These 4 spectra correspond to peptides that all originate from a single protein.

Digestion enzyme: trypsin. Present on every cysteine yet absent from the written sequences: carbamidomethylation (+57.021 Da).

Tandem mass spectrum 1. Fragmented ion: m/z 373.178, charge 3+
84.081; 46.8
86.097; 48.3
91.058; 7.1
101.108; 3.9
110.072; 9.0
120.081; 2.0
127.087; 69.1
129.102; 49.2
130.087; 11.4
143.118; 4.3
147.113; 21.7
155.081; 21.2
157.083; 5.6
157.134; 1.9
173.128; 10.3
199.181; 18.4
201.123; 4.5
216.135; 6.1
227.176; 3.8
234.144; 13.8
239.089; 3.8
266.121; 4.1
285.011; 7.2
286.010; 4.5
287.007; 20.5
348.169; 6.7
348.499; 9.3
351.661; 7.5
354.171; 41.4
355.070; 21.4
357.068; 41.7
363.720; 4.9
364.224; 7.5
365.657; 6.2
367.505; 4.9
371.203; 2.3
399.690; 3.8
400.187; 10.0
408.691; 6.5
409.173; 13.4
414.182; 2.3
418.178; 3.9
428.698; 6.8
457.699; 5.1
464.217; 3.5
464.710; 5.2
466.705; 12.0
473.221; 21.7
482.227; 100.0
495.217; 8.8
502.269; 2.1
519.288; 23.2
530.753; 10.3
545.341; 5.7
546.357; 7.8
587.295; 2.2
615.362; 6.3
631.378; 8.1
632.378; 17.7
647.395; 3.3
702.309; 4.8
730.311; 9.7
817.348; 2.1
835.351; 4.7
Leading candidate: GPFRECHSK
Assignment confidence: near certain, 99%
Labelled peaks:
ion	m/z
K-NH3 immonium	84.08
K immonium	101.11
H immonium	110.07
F immonium	120.08
a(2)	127.09
y(1)-H2O	129.10
y(1)-NH3	130.09
y(1)	147.11
b(2)	155.08
y(2)-H2O	216.14
y(2)	234.14
y(4)++	266.12
y(8)+++	354.17
b(6)-NH3++	365.66
parent-NH3+++	367.51
y(3)	371.20
y(6)-H2O++	399.69
y(6)++	408.69
y(7)-H2O++	473.22
y(7)++	482.23
y(8)++	530.75
b(5)	587.30

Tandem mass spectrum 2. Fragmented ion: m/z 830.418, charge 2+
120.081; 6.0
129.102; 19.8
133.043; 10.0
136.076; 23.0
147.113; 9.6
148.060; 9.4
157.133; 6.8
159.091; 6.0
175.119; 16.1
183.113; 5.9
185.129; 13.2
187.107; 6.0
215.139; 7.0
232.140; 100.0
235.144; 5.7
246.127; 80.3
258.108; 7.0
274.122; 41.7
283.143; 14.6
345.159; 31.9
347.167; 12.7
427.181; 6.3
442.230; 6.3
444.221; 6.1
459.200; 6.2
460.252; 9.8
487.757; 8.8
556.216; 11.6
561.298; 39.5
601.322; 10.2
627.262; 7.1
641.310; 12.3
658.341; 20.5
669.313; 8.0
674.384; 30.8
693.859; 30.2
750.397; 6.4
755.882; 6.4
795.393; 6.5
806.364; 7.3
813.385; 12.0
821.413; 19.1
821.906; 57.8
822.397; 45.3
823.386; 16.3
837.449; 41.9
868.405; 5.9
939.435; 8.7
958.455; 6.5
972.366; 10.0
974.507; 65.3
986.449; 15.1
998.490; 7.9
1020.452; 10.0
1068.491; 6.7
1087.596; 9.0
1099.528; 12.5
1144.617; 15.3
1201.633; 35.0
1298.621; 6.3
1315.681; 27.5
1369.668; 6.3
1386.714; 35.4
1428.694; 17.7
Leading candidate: CLANGGIHYITLDGR
Assignment confidence: near certain, 99%
Labelled peaks:
ion	m/z
a(1)	133.04
Y immonium	136.08
LA-CO internal	157.13
y(1)	175.12
LA internal	185.13
IT internal	215.14
y(2)	232.14
a(2)	246.13
b(2)	274.12
b(3)	345.16
y(3)	347.17
b(4)	459.20
y(4)	460.25
y(8)++	487.76
b(6)-NH3	556.22
y(5)	561.30
y(11)++	601.32
y(12)++	658.34
y(6)	674.38
y(13)++	693.86
y(14)++	750.40
a(8)	795.39
b(8)-NH3	806.36
parent-H2O++	821.41
parent-NH3++	821.91
b(8)	823.39
y(7)	837.45
a(9)	958.46
y(8)	974.51
b(9)	986.45
y(9)	1087.60
b(10)	1099.53
y(10)	1144.62
y(11)	1201.63
y(12)	1315.68
y(13)	1386.71
b(13)	1428.69

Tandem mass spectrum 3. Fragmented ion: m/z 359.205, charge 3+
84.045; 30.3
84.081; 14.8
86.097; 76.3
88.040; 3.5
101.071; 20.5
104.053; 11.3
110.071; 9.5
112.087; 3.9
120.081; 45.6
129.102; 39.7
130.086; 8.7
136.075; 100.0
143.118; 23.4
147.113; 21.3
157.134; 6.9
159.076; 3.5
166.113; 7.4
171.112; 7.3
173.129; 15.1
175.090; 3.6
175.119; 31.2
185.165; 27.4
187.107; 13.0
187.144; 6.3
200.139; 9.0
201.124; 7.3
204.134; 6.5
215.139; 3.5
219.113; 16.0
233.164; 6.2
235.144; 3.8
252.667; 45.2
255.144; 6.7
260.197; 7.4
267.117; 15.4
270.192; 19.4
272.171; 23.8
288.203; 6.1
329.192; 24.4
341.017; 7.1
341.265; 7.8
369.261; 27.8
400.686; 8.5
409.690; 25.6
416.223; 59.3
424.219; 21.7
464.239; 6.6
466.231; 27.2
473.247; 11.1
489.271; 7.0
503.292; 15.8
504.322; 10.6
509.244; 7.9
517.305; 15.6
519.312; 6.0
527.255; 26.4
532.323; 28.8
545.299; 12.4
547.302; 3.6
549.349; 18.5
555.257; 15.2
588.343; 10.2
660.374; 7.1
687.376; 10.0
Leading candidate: LRVYQSGPR
Assignment confidence: near certain, 99%
Labelled peaks:
ion	m/z
Q-NH3 immonium	84.05
L/I immonium	86.10
Q immonium	101.07
R-NH3 immonium	112.09
Y immonium	136.08
y(1)	175.12
y(2)-NH3	255.14
b(2)	270.19
y(2)	272.17
y(3)	329.19
a(3)	341.27
b(3)	369.26
y(4)	416.22
y(8)-NH3++	473.25
y(5)-NH3	527.26
b(4)	532.32
b(5)	660.37

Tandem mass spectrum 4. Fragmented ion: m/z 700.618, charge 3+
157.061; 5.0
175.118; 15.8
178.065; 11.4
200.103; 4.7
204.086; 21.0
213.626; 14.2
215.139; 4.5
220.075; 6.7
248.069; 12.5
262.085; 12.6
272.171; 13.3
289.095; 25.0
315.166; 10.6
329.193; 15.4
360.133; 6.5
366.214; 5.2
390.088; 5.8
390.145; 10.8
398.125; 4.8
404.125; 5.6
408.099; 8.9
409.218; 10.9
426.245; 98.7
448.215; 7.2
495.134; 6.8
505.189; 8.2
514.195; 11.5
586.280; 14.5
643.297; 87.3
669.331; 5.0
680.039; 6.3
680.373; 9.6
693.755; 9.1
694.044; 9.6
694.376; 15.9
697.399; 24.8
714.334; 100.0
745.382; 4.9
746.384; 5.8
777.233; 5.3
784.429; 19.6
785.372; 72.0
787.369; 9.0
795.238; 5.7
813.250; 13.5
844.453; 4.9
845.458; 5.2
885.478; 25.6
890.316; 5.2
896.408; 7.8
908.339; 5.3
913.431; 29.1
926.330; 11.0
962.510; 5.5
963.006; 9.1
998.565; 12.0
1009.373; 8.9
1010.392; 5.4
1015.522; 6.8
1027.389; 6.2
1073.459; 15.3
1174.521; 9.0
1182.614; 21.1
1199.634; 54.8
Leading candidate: CSCSSSSGLTCQAAGCPPGR
Assignment confidence: near certain, 99%
Labelled peaks:
ion	m/z
y(1)	175.12
QA internal	200.10
y(4)++	213.63
LT internal	215.14
a(2)	220.08
b(2)	248.07
TC internal	262.09
CQ internal	289.10
y(3)	329.19
CQA internal	360.13
b(3)-H2O	390.09
TCQ internal	390.15
b(3)	408.10
y(4)-NH3	409.22
y(4)	426.25
b(4)	495.13
y(5)	586.28
y(6)	643.30
y(7)	714.33
y(8)	785.37
b(8)-H2O	795.24
b(8)	813.25
y(9)-NH3	896.41
y(9)	913.43
b(9)	926.33
b(10)-H2O	1009.37
b(10)	1027.39
y(10)	1073.46

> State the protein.
IgGFc-binding protein (FCGBP, Q9Y6R7, Homo sapiens).